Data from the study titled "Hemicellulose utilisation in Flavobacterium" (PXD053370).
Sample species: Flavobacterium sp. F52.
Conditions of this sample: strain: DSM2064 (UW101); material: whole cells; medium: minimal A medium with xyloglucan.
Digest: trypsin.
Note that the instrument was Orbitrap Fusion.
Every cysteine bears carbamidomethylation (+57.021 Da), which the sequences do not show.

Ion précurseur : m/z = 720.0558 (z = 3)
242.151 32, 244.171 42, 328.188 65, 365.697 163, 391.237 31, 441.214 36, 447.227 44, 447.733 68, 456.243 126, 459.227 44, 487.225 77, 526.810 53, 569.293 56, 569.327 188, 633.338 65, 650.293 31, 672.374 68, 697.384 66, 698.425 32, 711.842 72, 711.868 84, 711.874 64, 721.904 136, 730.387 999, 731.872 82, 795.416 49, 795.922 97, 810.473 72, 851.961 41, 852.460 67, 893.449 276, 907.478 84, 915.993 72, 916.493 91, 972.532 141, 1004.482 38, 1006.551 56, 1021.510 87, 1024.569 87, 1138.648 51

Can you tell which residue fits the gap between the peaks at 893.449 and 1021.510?
With a residue mass of 128.059, glutamine (Q) matches the gap of 128.061.

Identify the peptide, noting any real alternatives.
DVLQLKPETLQYPQNFPK 0.99

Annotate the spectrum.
{"y6": 730.387, "y7": 893.449, "b5": 569.327, "y6++": 365.697, "y16++": 972.532, "b4": 456.243, "y15++ isotope": 916.493, "y8": 1021.510, "b9": 1024.569, "y15-NH3++": 907.478, "y15++": 915.993, "y14++ isotope": 852.460, "b3": 328.188, "y5": 633.338, "b9-H2O": 1006.551, "PETLQ internal": 569.293, "y13++": 795.416, "y7++": 447.227, "y14++": 851.961, "y8-NH3": 1004.482, "LQ internal": 242.151, "y3": 391.237}

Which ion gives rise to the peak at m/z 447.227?
Assignment for m/z 447.227: y7++, i.e. the last 7 residues (YPQNFPK), charge 2+.

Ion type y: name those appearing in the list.
y3, y5, y6, y7, y8, y13, y14, y15 and y16.

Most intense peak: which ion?
Identity of m/z 730.387: y6 - the last 6 residues (PQNFPK), charge 1+.